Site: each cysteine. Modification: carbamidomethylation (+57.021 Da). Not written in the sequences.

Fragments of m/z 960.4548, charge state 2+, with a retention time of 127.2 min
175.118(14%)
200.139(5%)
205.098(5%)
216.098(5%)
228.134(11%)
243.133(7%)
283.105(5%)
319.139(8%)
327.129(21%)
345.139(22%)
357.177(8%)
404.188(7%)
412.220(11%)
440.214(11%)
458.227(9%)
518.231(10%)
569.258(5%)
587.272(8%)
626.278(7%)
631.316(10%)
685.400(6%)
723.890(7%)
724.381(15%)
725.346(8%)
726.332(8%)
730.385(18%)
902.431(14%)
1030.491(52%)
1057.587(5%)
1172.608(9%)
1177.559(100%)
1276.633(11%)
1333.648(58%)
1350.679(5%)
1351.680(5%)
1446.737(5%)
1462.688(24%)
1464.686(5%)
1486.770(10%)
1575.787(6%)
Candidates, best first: {"ETNLEGVFAGGDVINGGDR": "secure"}
Molecular formula: C80H126N24O31
Monoisotopic mass: 1918.9021 Da
Precursor error: -3.7 ppm
Bonds covered: 12 of 18
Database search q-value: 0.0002
Source protein: Glutamate synthase small subunit gltD (gltD, O67845)
Location: 431-449
Termini: one end was not made by the enzyme
Order not shown by the fragments: E1-N3, A9-G10, G11-D12, G16-D18
Matched peaks: 175.118 -> y1 | 200.139 -> internal NL-CO | 216.098 -> internal TN | 228.134 -> internal NL | 243.133 -> internal LE | 327.129 -> b3-H2O | 345.139 -> b3 | 357.177 -> internal NLE | 404.188 -> y4 | 440.214 -> b4-H2O | 458.227 -> b4 | 518.231 -> y5 | 569.258 -> b5-H2O | 587.272 -> b5 | 626.278 -> b6-H2O | 631.316 -> y6 | 725.346 -> b7-H2O | 726.332 -> b7-NH3 | 730.385 -> y7 | 902.431 -> y9 | 1030.491 -> y11 | 1177.559 -> y12 | 1276.633 -> y13 | 1333.648 -> y14 | 1462.688 -> y15 | 1575.787 -> y16

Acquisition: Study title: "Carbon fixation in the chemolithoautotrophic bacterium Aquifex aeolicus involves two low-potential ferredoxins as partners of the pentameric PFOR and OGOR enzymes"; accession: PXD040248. Sample organism: Aquifex aeolicus. The sample: strain: VF5; material: cells; medium: SME mineral medium with thiosulfate under H2/CO2; time: late exponential phase; extract: total protein extract (5% SDS), S-Trap digestion. The peptides come from proteins digested with trypsin. The peptide ions were fragmented by HCD; the mass spectrometer was Q Exactive.